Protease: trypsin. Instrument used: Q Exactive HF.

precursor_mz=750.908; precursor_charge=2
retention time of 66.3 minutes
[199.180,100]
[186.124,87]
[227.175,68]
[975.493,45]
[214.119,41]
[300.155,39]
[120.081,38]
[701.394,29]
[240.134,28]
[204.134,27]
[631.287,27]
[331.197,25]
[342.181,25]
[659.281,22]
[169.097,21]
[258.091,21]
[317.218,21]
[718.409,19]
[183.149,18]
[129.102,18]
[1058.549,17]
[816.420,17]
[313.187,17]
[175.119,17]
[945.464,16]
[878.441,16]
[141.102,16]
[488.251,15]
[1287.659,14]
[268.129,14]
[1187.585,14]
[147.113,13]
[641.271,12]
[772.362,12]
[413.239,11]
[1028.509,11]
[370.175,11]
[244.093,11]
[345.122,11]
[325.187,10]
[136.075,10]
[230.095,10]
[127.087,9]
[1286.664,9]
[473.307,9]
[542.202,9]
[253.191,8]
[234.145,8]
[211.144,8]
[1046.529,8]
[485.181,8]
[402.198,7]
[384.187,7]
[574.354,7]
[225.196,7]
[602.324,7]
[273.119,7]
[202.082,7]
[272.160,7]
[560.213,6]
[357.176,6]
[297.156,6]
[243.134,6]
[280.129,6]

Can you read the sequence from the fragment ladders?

With m/z 750.908 and charge 2+, the precursor has a neutral mass of 1499.801 Da.

y series read C-terminus first; origin at water plus a proton (19.018):
y1 147.113: +128.095 = K
y2 204.134: +57.021 = G
y3 317.218: +113.084 = L/I
y ion 473.307: +156.089 = a gap that could be R, or G + V
y ion 574.354: +101.047 = T
y ion 718.409: +144.055 = a gap that could be G + S
y ion 878.441: +160.032 = C(+57.02)
y ion 975.493: +97.052 = P
y ion 1046.529: +71.036 = A
The whole peptide (MH+) lies 454.28 above the last y ion, matching unidentified residues

Stepping through the b ions from the N-terminus, beginning from a proton (1.007):
b2 227.175: +226.168 = a gap consistent with L/I + L/I
b ion 1028.509: +801.334 = unidentified residues

Given the precursor mass, the b ion at 227.175 and the y ion at 1046.529 break bonds that are 228.11 apart: a gap that could be D + L/I, or E + V, or M + P

Reading, N- to C-terminus: (226.168 Da)(228.11 Da)APC(cam)(144.055 Da)T(156.089 Da)LGK (unresolved stretches are given as masses). Mass does not tell L from I, so L stands for either.

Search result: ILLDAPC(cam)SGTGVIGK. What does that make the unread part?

226.168 = IL (calculated 226.168)
228.11 = LD (calculated 228.111)
144.055 = SG (calculated 144.053)
156.089 = GV (calculated 156.090)
The peptide's calculated mass is 1499.802 Da.

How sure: confident, 99%
Explained peaks: y1-H2O at 129.102; y1 at 147.113; y2-H2O at 186.124; a2 at 199.180; y2 at 204.134; b2 at 227.175; int LDA at 300.155; y3 at 317.218; int PC(cam)S at 345.122; int LLDA at 413.239; y5 at 473.307; y10²⁺ at 488.251; int PC(cam)SGTG at 560.213; y6 at 574.354; y8 at 718.409; y9 at 878.441; y10 at 975.493; b10 at 1028.509; y11 at 1046.529